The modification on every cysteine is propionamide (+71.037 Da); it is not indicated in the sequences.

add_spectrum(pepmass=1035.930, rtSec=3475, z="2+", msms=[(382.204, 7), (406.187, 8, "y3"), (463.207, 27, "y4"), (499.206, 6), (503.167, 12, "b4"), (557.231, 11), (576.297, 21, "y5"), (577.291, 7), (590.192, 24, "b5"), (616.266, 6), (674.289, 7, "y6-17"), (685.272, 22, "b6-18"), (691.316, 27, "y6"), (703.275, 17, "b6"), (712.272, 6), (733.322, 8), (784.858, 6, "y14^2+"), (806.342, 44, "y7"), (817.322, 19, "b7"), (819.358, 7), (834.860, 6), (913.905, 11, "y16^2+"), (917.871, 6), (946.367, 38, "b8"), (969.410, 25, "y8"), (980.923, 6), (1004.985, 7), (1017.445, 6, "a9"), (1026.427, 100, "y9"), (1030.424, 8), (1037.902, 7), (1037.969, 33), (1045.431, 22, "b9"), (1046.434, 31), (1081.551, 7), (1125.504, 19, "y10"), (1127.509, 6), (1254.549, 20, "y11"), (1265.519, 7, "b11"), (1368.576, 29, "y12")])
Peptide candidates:
- DEEESLNEVGYDDIGGCR [firm]
Calculated monoisotopic mass: 2069.8484 Da; Share of listed intensity explained: 75%; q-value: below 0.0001; From protein: Transitional endoplasmic reticulum ATPase (VCP, P55072); Location: 193-210; Measured neutral mass: 2069.845 Da; Specificity: one end was not made by the enzyme; Residues the ladder does not order: D1-E2, G16-R18

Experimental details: The origin of the sample is Homo sapiens. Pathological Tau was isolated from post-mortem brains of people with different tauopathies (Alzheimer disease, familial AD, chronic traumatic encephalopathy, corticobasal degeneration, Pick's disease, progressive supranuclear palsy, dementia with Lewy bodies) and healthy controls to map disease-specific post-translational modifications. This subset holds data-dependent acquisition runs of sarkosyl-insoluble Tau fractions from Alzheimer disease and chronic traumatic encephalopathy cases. Conditions of this sample: material: cerebral cortex; clinical group: chronic traumatic encephalopathy; extract: sarkosyl-insoluble fraction. Enzyme used for proteolysis: trypsin. MS used: timsTOF Pro.